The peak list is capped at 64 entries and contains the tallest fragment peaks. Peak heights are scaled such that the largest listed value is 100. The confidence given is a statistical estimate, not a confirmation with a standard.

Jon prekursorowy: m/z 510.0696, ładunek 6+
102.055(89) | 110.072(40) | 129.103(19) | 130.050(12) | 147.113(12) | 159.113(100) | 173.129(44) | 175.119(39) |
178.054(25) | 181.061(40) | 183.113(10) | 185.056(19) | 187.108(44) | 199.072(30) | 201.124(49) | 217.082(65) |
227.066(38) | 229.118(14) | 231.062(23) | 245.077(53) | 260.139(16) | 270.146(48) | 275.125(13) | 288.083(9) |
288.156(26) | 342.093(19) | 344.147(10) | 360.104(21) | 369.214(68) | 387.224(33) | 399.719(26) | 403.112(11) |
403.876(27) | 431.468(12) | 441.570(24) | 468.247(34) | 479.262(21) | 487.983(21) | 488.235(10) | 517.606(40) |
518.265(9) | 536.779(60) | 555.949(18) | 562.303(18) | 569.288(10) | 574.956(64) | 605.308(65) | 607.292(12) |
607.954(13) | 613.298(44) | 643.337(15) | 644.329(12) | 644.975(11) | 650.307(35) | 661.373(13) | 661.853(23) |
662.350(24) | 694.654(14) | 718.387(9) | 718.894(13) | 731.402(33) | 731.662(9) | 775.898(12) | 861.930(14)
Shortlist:
1. SVTVVEDDEDEDGDDLLHHHHVSGSRR [almost certain]
Modifications: none
Calculated monoisotopic mass: 3054.3663 Da
Precursor mass error: +2.5 ppm
Bonds covered: 17 of 26
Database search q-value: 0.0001
Measured neutral mass: 3054.374 Da
Order not shown by the fragments: S1-V2, V5-E9, D10-E11, S23-R26
Fragment assignments: [(102.055, "immonium E"), (110.072, "immonium H"), (159.113, "a2"), (173.129, "internal-VT-CO"), (175.119, "y1"), (183.113, "internal-VT-H2O"), (187.108, "b2"), (201.124, "internal-VT"), (217.082, "internal-ED-CO"), (227.066, "internal-ED-H2O"), (229.118, "internal-VE"), (231.062, "internal-DD"), (245.077, "internal-ED"), (270.146, "b3-H2O"), (275.125, "internal-HH"), (288.083, "internal-DGD"), (288.156, "b3"), (342.093, "internal-EDD-H2O"), (344.147, "internal-VED"), (360.104, "internal-EDD"), (369.214, "b4-H2O"), (387.224, "b4"), (399.719, "y7++"), (403.112, "internal-DGDD"), (403.876, "y10+++"), (441.570, "y11+++"), (468.247, "y8++"), (479.262, "y12+++"), (517.606, "y13+++"), (536.779, "y9++"), (555.949, "y14+++"), (562.303, "y5"), (574.956, "y15+++"), (605.308, "y10++"), (613.298, "y16+++"), (661.373, "y6"), (661.853, "y11++"), (662.350, "y11++ isotope"), (694.654, "y18+++"), (718.387, "y12++"), (718.894, "y12++ isotope"), (775.898, "y13++"), (861.930, "y15++")]

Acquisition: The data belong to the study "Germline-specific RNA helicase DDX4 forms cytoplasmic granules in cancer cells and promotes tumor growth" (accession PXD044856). The sample was obtained from Homo sapiens. Conditions of this sample: treatment: anti-DDX4 immunoprecipitation; extract: immunoprecipitate. The proteins underwent trypsin digestion. MS instrument: LTQ Orbitrap Elite | fragmentation: HCD.